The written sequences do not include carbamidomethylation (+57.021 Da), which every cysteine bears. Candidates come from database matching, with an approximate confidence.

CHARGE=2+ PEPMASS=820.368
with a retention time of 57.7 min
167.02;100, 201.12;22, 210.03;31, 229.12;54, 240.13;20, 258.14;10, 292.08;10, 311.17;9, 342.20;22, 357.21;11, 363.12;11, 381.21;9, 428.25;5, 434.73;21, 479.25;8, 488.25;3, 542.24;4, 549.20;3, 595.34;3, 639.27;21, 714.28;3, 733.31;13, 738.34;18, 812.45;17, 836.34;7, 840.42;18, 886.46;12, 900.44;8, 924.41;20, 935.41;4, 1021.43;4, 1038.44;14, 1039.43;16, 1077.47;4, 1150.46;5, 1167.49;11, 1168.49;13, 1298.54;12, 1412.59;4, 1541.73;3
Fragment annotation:
m/z 479.25: y5+
m/z 639.27: y6+
m/z 738.34: y7+
m/z 924.41: y9+
m/z 1038.44: y10+
m/z 1167.49: y11+
m/z 1298.54: y12+
m/z 229.12: b2+
m/z 342.20: b3+
m/z 1021.43: y10-NH3+
m/z 1150.46: y11-NH3+
m/z 201.12: a2+
m/z 1168.49: y11+ iso1
Proposed peptide: VELMENGEVCSSASK
Est. probability: 0.99
Calculated mass: 1638.7229 Da; Backbone bonds with an ion: 8 of 14; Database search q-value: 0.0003; Measured neutral mass: 1638.721 Da; Residues the ladder does not order: V1-E2, G7-E8, S11-K15

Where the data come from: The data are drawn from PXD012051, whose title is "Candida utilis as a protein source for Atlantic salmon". The sample was prepared from Salmo salar. Conditions of this sample: material: blood plasma. Proteins were digested with trypsin. The mass spectrometer used for acquisition was Q Exactive.